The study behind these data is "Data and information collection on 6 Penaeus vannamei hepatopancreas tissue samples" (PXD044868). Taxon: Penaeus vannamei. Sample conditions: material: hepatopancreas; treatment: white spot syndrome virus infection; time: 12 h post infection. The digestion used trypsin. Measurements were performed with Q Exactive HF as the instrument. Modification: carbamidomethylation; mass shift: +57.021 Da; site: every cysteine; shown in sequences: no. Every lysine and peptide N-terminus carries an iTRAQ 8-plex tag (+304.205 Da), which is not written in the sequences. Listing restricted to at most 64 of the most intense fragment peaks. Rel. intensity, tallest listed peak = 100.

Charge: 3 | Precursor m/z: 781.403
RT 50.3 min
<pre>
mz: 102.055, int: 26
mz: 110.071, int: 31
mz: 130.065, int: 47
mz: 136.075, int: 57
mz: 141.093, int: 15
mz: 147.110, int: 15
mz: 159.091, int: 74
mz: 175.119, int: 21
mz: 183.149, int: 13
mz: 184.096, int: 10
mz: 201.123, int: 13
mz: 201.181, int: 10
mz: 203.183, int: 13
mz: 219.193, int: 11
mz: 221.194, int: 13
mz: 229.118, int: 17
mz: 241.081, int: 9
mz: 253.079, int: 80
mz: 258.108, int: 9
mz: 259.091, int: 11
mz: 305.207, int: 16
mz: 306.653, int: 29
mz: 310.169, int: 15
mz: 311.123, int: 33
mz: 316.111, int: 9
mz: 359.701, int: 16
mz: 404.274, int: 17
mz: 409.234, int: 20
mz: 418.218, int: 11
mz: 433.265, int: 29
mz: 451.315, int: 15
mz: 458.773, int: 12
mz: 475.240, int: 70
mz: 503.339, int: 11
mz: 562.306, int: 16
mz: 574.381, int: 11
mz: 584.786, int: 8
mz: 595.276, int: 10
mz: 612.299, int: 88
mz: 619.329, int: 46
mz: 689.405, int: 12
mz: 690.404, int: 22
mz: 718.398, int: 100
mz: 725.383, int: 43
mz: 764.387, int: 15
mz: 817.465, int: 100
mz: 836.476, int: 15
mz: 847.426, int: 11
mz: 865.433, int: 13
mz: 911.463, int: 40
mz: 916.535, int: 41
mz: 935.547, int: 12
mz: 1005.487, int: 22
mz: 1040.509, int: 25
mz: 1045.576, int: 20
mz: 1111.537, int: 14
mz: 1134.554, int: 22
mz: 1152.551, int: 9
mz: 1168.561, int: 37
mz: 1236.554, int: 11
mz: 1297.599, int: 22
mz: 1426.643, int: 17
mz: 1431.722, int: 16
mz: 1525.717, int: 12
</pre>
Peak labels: 175.119 -> y1; 418.218 -> y3; 475.240 -> y4; 612.299 -> y5; 306.653 -> y5++; 725.383 -> y6; 911.463 -> y7; 1040.509 -> y8; 1111.537 -> y9; 1168.561 -> y10; 584.786 -> y10++; 1297.599 -> y11; 1426.643 -> y12; 1525.717 -> y13; 433.265 -> b1; 562.306 -> b2; 619.329 -> b3; 718.398 -> b4; 817.465 -> b5; 916.535 -> b6; 1045.576 -> b7; 1431.722 -> b11; 595.276 -> y5-NH3; 690.404 -> a4; 201.123 -> internal VE-CO; 229.118 -> internal VE; 241.081 -> internal EE-H2O; 258.108 -> internal EGA; 259.091 -> internal EE; 316.111 -> internal EEG; 102.055 -> imm E; 110.071 -> imm H; 159.091 -> imm W
Likeliest peptide: QEGVVVEEGAEWIHGGWR
Estimated probability: 99%
Formula: C98[13C]7H156N29[15N]O31; Calculated mass: 2341.1758 Da; Share of listed intensity explained: 64%; Bonds covered: 16 of 17; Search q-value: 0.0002